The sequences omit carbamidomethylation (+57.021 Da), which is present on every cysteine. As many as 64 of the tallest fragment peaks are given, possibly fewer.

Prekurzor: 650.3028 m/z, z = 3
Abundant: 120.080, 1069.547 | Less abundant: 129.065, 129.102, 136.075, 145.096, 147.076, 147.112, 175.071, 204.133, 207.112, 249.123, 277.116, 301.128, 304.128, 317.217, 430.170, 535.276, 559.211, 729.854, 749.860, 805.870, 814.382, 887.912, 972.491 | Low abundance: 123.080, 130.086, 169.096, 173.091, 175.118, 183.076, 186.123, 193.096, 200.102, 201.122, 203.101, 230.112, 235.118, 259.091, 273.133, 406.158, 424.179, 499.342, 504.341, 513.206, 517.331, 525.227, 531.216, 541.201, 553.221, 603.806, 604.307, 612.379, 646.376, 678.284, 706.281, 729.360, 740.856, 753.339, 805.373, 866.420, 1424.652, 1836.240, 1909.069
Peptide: SSFEEYHPPNDESLLGK
Confidence: near certain
PTMs: none
Chemical formula: C86H125N21O31
Monoisotopic mass: 1947.8850 Da
Precursor error: +0.8 ppm
Matched intensity: 77%
Bonds covered: 11 of 16
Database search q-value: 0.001
Protein's organism: Saccharomyces cerevisiae
Precursor neutral mass: 1947.887 Da
Peptide ends: one end was not made by the enzyme
Peak identities: immonium F at 120.080 | y(1)-H2O at 129.102 | y(1)-NH3 at 130.086 | immonium Y at 136.075 | a(2) at 147.076 | y(1) at 147.112 | b(2) at 175.071 | y(2)-H2O at 186.123 | int SL at 201.122 | y(2) at 204.133 | int HP at 235.118 | int FE-CO at 249.123 | int EE at 259.091 | int YH-CO at 273.133 | int FE at 277.116 | int YH at 301.128 | b(3)-H2O at 304.128 | y(3) at 317.217 | int FEE at 406.158 | int PPND at 424.179 | int EYH at 430.170 | y(5) at 517.331 | y(10) 2+ at 535.276 | int PPNDE at 553.221 | int EEYH at 559.211 | y(11) 2+ at 603.806 | y(11) 2+ isotope at 604.307 | y(6) at 646.376 | y(13)-H2O 2+ at 740.856 | y(13) 2+ at 749.860 | y(14)-H2O 2+ at 805.373 | y(14)-NH3 2+ at 805.870 | y(14) 2+ at 814.382 | y(15) 2+ at 887.912 | y(9) at 972.491 | y(10) at 1069.547

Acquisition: The sample analysed here came from Saccharomyces cerevisiae. Sample conditions: strain: BY4742 derivative; material: purified oligosaccharyltransferase complex; genotype: OST3 complex only (ost6 deletion, OST3 overexpression, OST4-1D4 tag); extract: tryptic peptides, EndoH deglycosylated. Enzyme: trypsin. The measurements used Q Exactive as the mass spectrometer and HCD for fragmentation.